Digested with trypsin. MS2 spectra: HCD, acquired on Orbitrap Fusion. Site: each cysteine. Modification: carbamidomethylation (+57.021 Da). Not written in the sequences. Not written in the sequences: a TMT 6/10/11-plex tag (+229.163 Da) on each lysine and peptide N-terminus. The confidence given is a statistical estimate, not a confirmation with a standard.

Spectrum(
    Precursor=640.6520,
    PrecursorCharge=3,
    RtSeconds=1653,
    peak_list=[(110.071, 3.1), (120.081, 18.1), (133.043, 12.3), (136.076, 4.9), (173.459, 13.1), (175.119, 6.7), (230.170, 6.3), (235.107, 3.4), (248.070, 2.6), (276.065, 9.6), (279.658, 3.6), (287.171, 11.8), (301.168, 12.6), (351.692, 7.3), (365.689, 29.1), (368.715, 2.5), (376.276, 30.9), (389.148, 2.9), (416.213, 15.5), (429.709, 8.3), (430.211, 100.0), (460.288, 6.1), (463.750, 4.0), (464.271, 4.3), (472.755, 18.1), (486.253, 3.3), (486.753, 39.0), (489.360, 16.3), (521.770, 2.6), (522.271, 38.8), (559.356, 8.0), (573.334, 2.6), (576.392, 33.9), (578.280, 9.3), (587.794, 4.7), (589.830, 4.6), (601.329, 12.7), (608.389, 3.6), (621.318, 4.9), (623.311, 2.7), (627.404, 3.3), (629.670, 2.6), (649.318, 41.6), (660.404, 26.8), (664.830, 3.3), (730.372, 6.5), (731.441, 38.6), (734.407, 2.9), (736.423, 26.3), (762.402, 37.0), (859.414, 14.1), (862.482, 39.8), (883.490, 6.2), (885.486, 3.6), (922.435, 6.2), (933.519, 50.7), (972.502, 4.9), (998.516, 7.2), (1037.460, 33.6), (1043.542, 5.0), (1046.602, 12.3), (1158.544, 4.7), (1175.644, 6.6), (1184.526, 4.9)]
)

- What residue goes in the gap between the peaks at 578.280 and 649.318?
  A gap of 71.038 fits alanine (A), residue mass 71.037.

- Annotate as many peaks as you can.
  376.276,y1+
489.360,y2+
576.392,y3+
736.423,y4+
368.715,y4++
883.490,y5+
998.516,y6+
1158.544,y7+
578.280,b3+
649.318,b4+
762.402,b5+
922.435,b6+
1037.460,b7+
1184.526,b8+
734.407,a5+
389.148,int LCD
120.081,imm(F)
133.043,imm(C(cam))
230.170,intact tag

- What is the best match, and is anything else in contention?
  #1 STCALCDFCSLK	99%